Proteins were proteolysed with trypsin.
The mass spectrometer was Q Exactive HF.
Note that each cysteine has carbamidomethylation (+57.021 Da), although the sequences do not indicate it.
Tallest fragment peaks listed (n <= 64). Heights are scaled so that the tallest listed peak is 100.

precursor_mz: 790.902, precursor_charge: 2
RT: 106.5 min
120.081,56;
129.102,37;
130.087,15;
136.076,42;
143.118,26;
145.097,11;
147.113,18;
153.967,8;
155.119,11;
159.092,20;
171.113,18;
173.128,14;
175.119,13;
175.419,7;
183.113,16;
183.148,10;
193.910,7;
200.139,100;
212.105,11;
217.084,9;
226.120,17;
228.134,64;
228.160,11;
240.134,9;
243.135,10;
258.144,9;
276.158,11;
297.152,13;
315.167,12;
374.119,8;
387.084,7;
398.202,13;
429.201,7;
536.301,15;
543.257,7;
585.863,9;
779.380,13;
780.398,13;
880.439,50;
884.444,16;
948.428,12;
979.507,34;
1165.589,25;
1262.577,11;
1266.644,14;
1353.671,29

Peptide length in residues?
Peptide length = 13 residues.

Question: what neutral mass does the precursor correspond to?
1579.789 Da, which is the difference m/z − 1.00728 multiplied by 2.

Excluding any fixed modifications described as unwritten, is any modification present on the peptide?
No reportable modification.

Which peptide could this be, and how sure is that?
NLSTWVTNELFEK (high)

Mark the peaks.
120.081 = immonium F; 129.102 = y1-H2O; 130.087 = y1-NH3; 147.113 = y1; 159.092 = immonium W; 200.139 = a2; 228.134 = b2; 243.135 = internal EL; 258.144 = y2-H2O; 276.158 = y2; 297.152 = b3-H2O; 315.167 = b3; 398.202 = b4-H2O; 536.301 = y4; 779.380 = y6; 880.439 = y7; 979.507 = y8; 1165.589 = y9; 1266.644 = y10; 1353.671 = y11

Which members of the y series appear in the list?
y1, y2, y4, y6, y7, y8, y9, y10 and y11.

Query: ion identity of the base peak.
The peak at m/z 200.139 belongs to a2, i.e. the first 2 residues (NL), charge 1+, minus CO.

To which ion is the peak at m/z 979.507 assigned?
m/z 979.507 is labelled y8, which refers to the last 8 residues (VTNELFEK), charge 1+.